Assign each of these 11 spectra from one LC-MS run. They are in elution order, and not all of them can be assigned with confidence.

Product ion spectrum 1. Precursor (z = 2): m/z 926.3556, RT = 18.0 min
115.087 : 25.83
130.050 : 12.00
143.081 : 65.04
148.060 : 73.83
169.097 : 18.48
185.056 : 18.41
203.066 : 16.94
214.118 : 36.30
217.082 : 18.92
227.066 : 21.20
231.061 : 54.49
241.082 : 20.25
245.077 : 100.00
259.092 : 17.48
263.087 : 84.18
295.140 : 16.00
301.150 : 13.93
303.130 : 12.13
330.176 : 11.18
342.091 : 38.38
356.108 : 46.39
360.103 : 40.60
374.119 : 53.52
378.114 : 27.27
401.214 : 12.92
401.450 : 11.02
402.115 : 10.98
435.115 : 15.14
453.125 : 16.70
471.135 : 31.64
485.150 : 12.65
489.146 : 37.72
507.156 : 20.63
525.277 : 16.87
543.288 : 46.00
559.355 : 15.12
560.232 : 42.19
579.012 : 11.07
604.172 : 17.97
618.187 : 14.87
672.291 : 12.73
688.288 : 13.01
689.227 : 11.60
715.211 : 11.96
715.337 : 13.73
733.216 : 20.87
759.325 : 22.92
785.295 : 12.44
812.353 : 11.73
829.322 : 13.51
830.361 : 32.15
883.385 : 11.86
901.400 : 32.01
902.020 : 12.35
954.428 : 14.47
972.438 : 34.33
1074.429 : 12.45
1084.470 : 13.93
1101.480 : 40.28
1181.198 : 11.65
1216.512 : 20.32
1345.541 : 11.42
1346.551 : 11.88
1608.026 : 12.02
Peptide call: AAASK(gg)GDDAAEDEEDDE (0.99)
Modifications: a diglycine remnant of ubiquitin on K5
Molecular formula: C70H106N20O39
Stretches of unproven order: G6-D7
Fragment ions:
y1	148.060
y2	263.087
y3	378.114
y4	507.156
b2	143.081
b3	214.118
b4	301.150
b5	543.288
b7	715.337
b8	830.361
b9	901.400
b10	972.438
b11	1101.480
b12	1216.512
b13	1345.541
y1-H2O	130.050
y2-H2O	245.077
y3-H2O	360.103
y4-H2O	489.146
y5-H2O	618.187
y6-H2O	733.216
b5-H2O	525.277
b8-H2O	812.353
b9-H2O	883.385
b10-H2O	954.428
a2	115.087
internal DD-CO	203.066
internal DD	231.061
internal EE-H2O	241.082
internal EE	259.092
internal SK(gg)	330.176
internal EDE-H2O	356.108
internal EDE	374.119
internal ASK(gg)	401.214
b13 iso1	1346.551

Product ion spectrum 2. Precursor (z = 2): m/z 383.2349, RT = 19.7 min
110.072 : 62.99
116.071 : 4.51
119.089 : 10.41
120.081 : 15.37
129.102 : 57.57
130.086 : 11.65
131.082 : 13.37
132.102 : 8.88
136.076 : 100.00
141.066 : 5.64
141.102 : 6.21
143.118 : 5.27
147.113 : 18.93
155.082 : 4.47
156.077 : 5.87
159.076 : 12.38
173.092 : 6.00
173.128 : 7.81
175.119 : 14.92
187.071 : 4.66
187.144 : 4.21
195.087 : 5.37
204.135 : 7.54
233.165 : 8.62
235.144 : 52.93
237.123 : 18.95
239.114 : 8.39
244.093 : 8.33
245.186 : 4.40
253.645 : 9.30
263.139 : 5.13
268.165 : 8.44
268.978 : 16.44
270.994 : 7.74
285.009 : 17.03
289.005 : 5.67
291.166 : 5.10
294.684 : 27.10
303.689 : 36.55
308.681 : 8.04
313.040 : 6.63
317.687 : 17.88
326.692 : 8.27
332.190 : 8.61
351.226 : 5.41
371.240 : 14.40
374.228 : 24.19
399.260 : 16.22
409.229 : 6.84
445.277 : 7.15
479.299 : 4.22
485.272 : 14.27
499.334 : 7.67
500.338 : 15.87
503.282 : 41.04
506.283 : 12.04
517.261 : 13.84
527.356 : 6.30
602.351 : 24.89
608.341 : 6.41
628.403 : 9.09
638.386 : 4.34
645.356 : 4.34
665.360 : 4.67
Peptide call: HTKPGLL (0.65) or something unlisted (0.35)
Fragment ions:
y1	132.102
y2	245.186
y4	399.260
y5	527.356
y6	628.403
b2	239.114
b6++	317.687
b6-H2O++	308.681
precursor-H2O++	374.228
internal PGL	268.165
imm H	110.072

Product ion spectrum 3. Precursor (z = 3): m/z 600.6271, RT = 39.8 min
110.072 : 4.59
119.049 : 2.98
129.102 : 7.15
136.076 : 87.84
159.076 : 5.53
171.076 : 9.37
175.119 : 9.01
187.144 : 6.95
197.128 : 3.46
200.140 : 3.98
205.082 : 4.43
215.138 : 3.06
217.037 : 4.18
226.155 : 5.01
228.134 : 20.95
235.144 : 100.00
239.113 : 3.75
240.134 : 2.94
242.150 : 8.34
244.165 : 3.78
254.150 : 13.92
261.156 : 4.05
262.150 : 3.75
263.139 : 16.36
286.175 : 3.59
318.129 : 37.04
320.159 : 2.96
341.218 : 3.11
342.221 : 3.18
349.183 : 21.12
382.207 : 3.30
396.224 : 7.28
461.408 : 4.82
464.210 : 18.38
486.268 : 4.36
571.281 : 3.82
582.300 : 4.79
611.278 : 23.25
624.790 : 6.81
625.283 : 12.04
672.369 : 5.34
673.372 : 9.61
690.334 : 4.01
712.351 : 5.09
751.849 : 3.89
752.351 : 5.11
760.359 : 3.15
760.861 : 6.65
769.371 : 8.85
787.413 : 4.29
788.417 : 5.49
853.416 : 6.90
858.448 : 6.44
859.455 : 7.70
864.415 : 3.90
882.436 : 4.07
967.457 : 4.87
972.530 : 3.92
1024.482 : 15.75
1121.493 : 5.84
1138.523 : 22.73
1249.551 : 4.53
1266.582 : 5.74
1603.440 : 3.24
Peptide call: YVGTLQNGNK(gg)FDSSR (0.99)
Modifications: a diglycine remnant of ubiquitin on K10
Molecular formula: C76H118N24O27
Stretches of unproven order: Y1-V2
Fragment ions:
y1	175.119
y2	262.150
y3	349.183
y4	464.210
y5	611.278
y6	853.416
y7	967.457
y8	1024.482
y9	1138.523
y10	1266.582
y11++	690.334
y13++	769.371
b2	263.139
b3	320.159
y9-NH3	1121.493
y10-NH3	1249.551
y10-H2O++	624.790
y10-NH3++	625.283
y13-H2O++	760.359
b13-H2O++	760.861
a2	235.144
internal GT	159.076
internal TL-CO	187.144
internal TL-H2O	197.128
internal TL	215.138
internal LQ	242.150
imm Y	136.076

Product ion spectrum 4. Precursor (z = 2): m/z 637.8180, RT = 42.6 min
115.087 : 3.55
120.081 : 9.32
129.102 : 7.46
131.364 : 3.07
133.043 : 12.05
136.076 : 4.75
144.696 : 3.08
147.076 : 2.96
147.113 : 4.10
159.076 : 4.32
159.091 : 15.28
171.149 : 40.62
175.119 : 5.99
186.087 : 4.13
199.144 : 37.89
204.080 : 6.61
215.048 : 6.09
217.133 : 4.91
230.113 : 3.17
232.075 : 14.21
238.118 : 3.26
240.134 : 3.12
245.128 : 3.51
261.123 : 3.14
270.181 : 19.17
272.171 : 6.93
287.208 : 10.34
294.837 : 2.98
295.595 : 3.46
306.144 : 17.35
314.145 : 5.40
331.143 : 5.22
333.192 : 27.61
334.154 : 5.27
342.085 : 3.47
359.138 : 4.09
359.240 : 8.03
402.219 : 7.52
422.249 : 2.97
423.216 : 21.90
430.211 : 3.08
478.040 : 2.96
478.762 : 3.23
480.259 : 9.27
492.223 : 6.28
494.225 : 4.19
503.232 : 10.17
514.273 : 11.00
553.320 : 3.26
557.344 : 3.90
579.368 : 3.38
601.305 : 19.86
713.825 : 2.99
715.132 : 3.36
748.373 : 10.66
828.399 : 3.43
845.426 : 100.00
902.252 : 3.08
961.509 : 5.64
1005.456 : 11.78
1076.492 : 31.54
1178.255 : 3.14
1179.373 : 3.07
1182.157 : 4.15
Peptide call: VVAC(cam)PFSGGQPR (0.99)
Modifications: carbamidomethylation on C4
Molecular formula: C55H87N17O16S
Stretches of unproven order: G8-Q10
Fragment ions:
y1	175.119
y2	272.171
y5	514.273
y6	601.305
y7	748.373
y8	845.426
y8++	423.216
y9	1005.456
y9++	503.232
y10	1076.492
b2	199.144
b3	270.181
b4	430.211
y8-NH3	828.399
y9-H2O++	494.225
a2	171.149
a4	402.219
internal GQ	186.087
internal AC(cam)-CO	204.080
internal PF-CO	217.133
internal AC(cam)	232.075
internal PF	245.128
internal VAC(cam)	331.143
imm F	120.081
imm C(cam)	133.043

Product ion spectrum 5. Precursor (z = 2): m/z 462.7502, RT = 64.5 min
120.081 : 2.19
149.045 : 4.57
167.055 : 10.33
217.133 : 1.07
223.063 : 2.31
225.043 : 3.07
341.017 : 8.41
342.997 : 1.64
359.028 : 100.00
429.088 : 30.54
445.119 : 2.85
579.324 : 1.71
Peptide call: TPFPVLNH (0.60) or something unlisted (0.40)
Fragment ions:
y5	579.324
imm F	120.081

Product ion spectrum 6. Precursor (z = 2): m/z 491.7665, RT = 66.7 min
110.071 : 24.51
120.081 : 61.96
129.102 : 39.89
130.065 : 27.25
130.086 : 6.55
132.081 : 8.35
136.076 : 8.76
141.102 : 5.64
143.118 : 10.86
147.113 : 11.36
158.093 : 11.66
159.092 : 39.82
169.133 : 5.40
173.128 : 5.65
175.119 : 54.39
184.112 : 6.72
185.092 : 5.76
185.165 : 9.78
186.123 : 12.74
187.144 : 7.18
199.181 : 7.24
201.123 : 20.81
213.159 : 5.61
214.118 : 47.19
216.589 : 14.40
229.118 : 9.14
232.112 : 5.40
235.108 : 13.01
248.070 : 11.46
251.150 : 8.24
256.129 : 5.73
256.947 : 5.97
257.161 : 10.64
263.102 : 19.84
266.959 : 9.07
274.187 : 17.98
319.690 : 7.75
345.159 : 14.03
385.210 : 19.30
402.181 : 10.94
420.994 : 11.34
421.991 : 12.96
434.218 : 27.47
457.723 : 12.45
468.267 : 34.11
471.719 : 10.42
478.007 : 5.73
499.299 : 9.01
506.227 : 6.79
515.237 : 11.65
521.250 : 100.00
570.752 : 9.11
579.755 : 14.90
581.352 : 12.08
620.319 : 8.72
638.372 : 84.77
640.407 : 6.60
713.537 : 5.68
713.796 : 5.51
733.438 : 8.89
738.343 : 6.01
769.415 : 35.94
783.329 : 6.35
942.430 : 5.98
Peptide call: (carb)-GLMGIGHVR (0.90)
Modifications: carbamylation on the N-terminus
Molecular formula: C41H71N15O11S
Stretches of unproven order: G1-L2, G6-H7
Fragment ions:
y1	175.119
y2	274.187
y4	468.267
y5	581.352
y6	638.372
y6++	319.690
y7	769.415
y7++	385.210
b2	214.118
b3	345.159
b4	402.181
y1-NH3	158.093
y2-NH3	257.161
a2	186.123
imm H	110.071

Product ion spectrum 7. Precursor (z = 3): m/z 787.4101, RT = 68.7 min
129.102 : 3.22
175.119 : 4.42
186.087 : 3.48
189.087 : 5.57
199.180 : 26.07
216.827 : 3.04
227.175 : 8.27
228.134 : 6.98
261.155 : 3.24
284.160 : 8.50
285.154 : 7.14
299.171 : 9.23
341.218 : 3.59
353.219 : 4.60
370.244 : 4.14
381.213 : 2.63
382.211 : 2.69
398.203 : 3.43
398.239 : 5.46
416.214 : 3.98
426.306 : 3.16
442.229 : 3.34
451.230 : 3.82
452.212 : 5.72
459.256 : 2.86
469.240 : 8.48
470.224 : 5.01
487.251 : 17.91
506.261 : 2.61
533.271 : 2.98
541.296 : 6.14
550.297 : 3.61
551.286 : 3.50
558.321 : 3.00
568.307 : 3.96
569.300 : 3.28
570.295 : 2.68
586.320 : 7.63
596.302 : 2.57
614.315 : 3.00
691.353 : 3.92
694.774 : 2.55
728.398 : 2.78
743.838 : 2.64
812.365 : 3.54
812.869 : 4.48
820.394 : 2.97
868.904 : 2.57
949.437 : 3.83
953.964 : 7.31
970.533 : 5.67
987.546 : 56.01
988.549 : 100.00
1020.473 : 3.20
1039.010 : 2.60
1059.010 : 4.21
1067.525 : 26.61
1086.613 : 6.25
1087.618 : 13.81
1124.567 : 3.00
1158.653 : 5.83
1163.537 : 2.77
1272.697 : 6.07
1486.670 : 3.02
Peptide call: LLGGLGIIHHNNTAEEQASMVR (0.99)
Modifications: none
Molecular formula: C100H166N32O32S
Stretches of unproven order: G6-I7, H10-T13, Q17-V21
Fragment ions:
y1	175.119
y6	691.353
y7	820.394
y8	949.437
y9	1020.473
y13	1486.670
y13++	743.838
y14++	812.365
y15++	868.904
y17++	953.964
y19++	1039.010
y20++	1067.525
b2	227.175
b4	341.218
y20-NH3++	1059.010
a2	199.180
internal LGG	228.134
internal GGLG	285.154
y14++ iso1	812.869

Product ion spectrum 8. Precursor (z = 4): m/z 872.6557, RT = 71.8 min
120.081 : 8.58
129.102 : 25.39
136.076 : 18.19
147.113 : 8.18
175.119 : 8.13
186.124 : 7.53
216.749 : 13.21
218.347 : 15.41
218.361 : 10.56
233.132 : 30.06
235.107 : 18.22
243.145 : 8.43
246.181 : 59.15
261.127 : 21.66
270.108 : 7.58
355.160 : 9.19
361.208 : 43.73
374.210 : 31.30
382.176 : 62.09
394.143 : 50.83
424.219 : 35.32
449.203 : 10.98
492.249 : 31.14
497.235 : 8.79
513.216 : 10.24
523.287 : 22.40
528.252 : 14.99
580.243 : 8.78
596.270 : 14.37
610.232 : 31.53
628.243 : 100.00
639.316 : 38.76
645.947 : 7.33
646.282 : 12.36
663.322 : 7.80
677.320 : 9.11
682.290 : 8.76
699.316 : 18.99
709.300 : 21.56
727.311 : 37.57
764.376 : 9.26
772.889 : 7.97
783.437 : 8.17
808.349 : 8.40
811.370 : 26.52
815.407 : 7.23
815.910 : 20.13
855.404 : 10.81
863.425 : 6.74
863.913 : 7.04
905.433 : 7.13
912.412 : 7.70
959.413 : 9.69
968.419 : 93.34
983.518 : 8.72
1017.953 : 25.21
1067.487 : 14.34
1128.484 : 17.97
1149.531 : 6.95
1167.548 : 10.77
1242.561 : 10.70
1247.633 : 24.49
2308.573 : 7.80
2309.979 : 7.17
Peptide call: M(ox)LISDSK(gg)VDAYVVPSEDEHLSETPADSEHR picked at isotope +1 (0.90)
Modifications: oxidation on M1 and a diglycine remnant of ubiquitin on K7
Molecular formula: C146H228N40O57S
Stretches of unproven order: M1-L2, S4-K7, V8-Y11, P14-L20, S21-E22, P24-D26, S27-H29
Fragment ions:
y1	175.119
y4	528.252
y7	811.370
y8	912.412
y10	1128.484
y17++	968.419
y17+++	645.947
y18++	1017.953
y19++	1067.487
b2	261.127
b3	374.210
b7	905.433
b11++	677.320
y17-H2O++	959.413
b14-H2O++	815.910
a2	233.132
internal VDAY	449.203
imm Y	136.076
y17+++ iso1	646.282

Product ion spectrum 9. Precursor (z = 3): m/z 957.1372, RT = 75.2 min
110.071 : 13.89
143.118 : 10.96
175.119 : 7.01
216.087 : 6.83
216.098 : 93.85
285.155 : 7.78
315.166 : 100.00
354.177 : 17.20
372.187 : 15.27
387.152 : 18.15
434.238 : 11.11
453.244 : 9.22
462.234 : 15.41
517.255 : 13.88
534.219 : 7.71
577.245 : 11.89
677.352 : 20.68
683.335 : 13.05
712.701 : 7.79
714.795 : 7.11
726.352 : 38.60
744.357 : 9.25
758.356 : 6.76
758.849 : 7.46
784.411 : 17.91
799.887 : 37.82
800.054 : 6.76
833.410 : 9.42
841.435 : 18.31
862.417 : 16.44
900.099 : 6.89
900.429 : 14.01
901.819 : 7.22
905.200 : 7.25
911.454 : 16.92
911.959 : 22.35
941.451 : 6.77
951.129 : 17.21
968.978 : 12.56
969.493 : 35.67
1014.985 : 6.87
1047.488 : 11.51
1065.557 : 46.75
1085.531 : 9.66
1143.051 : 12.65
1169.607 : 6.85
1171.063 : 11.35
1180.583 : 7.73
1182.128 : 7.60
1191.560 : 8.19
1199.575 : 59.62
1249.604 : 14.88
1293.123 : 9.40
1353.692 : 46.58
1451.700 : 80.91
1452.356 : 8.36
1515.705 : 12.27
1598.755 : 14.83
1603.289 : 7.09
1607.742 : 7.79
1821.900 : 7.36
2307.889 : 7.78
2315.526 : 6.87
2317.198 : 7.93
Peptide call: GLNSVGGGGPHNPFSHPSSIGAGPGIGPMGR picked at isotope +1 (0.90)
Modifications: none
Molecular formula: C123H190N40O38S
Stretches of unproven order: G1-L2, P10-N12, P13-H16, P17-S18, S19-I20, G21-A22, P24-I26, G27-G30
Fragment ions:
y1	175.119
y5	517.255
y8	784.411
y9	841.435
y11	969.493
y13	1169.607
y15	1353.692
y15++	677.352
y19	1821.900
y19++	911.454
y22++	1085.531
y25++	1171.063
y26++	1199.575
y29+++	900.099
b3	285.155
b4	372.187
b12	1047.488
b16	1515.705
b16++	758.356
y12-NH3	1065.557
b4-H2O	354.177
b5-H2O	453.244
b20-H2O++	941.451
a2	143.118
precursor-NH3+++	951.129
internal LNS	315.166
imm H	110.071
y29+++ iso1	900.429
y19++ iso1	911.959

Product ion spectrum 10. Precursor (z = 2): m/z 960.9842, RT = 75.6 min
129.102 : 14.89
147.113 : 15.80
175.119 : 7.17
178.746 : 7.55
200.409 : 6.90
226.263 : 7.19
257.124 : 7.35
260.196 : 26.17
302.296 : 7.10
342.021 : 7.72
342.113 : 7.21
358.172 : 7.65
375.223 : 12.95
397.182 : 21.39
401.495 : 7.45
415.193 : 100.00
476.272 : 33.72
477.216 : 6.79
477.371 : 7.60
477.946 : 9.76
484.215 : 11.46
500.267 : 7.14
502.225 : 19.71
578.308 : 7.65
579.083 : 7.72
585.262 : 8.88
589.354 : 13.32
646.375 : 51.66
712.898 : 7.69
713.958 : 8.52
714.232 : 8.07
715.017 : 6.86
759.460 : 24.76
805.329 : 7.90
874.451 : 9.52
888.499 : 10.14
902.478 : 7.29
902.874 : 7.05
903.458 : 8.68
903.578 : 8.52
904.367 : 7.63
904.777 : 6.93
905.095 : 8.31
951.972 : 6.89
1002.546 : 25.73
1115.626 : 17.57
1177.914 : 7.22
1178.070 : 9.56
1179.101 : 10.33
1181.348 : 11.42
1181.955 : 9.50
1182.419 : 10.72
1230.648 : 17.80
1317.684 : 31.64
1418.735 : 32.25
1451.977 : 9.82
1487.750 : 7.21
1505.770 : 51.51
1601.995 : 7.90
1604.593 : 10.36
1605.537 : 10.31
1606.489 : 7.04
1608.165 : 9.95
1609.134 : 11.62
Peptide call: DGK(gg)STSDLNELGLTDIK picked at isotope +1 (0.99)
Modifications: a diglycine remnant of ubiquitin on K3
Molecular formula: C79H134N22O33
Stretches of unproven order: D1-G2
Fragment ions:
y1	147.113
y2	260.196
y3	375.223
y4	476.272
y5	589.354
y6	646.375
y7	759.460
y8	888.499
y9	1002.546
y10	1115.626
y11	1230.648
y12	1317.684
y13	1418.735
y14	1505.770
y15++	874.451
b3	415.193
b4	502.225
b7	805.329
y1-H2O	129.102
y14-H2O	1487.750
b3-H2O	397.182
b4-H2O	484.215
b5-H2O	585.262
precursor-NH3++	951.972

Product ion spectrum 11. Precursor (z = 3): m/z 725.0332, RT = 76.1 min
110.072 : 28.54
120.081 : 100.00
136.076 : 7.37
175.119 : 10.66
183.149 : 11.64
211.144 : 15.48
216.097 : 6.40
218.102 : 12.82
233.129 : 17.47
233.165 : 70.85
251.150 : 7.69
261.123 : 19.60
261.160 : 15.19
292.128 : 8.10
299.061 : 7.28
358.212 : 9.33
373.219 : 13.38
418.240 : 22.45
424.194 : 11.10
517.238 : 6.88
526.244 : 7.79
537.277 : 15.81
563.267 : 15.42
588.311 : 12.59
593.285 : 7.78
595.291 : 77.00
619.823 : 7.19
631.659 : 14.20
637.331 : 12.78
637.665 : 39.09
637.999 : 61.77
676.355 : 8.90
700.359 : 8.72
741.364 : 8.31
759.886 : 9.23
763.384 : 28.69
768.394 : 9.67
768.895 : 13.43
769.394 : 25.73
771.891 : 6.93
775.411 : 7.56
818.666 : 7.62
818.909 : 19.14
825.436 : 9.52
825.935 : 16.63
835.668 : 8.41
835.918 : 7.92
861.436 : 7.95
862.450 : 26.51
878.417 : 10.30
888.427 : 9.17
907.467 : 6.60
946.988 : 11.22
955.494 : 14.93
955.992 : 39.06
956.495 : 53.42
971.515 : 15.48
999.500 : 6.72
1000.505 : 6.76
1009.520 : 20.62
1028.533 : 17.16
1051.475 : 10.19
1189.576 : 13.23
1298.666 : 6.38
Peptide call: TNAHLPSDSQLFVSLHN(-nh3)GPR (0.70) or something unlisted (0.30)
Fragment ions:
y1	175.119
y5	563.267
y6	676.355
y7	763.384
y8	862.450
y9	1009.520
y15++	818.909
b2	216.097
b4	424.194
b5	537.277
b10	1051.475
b10++	526.244
b10-H2O++	517.238
imm H	110.072
imm F	120.081

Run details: Biological source: Phaffia rhodozyma. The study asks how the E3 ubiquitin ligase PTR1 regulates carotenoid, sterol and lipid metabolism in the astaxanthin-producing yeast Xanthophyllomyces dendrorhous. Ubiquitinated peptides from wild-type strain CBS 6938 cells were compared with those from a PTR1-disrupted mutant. Conditions of this sample: strain: CBS 6938; genotype: wild type; material: cells; time: 12 h culture; extract: K-ε-GG ubiquitin remnant peptide enrichment. Digest: trypsin. Instrument and fragmentation method: Q Exactive HF-X, HCD.